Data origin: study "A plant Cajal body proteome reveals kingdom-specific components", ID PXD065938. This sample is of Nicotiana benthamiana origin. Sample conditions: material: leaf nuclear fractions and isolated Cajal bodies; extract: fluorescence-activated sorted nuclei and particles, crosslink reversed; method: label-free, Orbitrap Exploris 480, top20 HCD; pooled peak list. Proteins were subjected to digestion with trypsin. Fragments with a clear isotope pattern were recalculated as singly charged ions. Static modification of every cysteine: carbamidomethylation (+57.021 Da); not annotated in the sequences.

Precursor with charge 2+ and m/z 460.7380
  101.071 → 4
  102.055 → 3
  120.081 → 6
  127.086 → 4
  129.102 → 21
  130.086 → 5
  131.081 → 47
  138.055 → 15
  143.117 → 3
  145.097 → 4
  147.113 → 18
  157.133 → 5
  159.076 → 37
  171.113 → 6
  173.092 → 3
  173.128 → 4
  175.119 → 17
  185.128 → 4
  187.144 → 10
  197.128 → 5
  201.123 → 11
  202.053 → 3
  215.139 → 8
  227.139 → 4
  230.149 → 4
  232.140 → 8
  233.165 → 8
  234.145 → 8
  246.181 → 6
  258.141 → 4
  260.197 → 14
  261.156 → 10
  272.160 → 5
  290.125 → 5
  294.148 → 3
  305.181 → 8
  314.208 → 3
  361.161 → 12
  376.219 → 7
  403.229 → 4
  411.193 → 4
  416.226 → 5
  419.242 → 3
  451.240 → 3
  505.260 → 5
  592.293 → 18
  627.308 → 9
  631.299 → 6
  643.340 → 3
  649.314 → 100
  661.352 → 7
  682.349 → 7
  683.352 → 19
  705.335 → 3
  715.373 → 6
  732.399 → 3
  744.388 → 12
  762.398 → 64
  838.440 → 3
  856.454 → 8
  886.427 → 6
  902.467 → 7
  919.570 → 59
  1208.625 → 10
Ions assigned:
y1 +K	147.113
y2 +S	234.145
y3 +A	305.181
y4 +A	376.219
y5 +Q(+0.98)	505.260
y6 +S	592.293
y7 +G	649.314
y8 +L	762.398
b2 +SA	159.076
b3 +L	272.160
y1-H2O	129.102
y1-NH3	130.086
y7-H2O	631.299
y8-H2O	744.388
a2	131.081
internal LG-CO	143.117
internal AL-CO	157.133
internal LG	171.113
internal AL	185.128
Leading candidate: SALGSQ(+0.98)AASK (confident, 99%)
PTMs: deamidation on Q6 | Molecular formula: C37H65N11O16 | Calculated monoisotopic mass: 919.4611 Da | Precursor mass error: +0.4 ppm | Backbone bonds with an ion: 8 of 9 | Neutral mass: 919.461 Da | Stretches of unproven order: S1-A2